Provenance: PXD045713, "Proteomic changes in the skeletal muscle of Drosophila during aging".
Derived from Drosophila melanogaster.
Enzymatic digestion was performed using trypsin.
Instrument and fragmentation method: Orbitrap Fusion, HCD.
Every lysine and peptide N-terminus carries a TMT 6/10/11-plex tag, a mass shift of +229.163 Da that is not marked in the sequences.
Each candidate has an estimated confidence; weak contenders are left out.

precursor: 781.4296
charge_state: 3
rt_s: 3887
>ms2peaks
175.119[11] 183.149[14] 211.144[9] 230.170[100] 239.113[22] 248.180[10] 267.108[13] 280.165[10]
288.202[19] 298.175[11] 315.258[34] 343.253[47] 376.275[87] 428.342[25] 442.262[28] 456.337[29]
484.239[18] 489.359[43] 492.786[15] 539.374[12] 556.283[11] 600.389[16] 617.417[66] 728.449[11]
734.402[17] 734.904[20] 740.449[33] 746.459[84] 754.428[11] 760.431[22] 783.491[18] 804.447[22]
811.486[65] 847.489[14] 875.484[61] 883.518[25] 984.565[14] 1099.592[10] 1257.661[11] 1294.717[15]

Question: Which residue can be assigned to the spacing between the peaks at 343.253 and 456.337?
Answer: gap=113.084; residue=leucine or isoleucine (L/I); residue mass=113.084

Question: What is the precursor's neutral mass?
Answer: The neutral mass is 2341.267 Da, from (m/z − 1.00728) × 3.

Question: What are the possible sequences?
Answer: IIM[Oxidation]SGGAPLSADTHEQIK
Confidence: near certain, 99%

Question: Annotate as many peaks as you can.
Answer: int(PL-CO) at 183.15, int(PL) at 211.14, whole tag at 230.17, int(TH) at 239.11, int(HE) at 267.11, int(PLS-H2O) at 280.17, int(PLS) at 298.18, a1 at 315.26, b1 at 343.25, y1 at 376.28, a2 at 428.34, y5^2 at 442.26, b2 at 456.34, int(PLSAD) at 484.24, y2 at 489.36, y6^2 at 492.79, b3-CH4SO at 539.37, y3-NH3 at 600.39, y3 at 617.42, y4-H2O at 728.45, y11^2 at 734.40, y11^2 isotope at 734.90, b6-CH4SO at 740.45, y4 at 746.46, b6 at 804.45, b7-CH4SO at 811.49, a7 at 847.49, b7 at 875.48, y5 at 883.52, y6 at 984.57, y7 at 1099.59, y9 at 1257.66, b12-CH4SO at 1294.72

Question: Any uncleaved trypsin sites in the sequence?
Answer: No, none.

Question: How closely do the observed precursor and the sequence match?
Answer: The calculated value is m/z 781.4312, and the resulting error is -2.0 ppm.

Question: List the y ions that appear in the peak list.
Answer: y1, y2, y3, y4, y5, y6, y7, y9 and y11.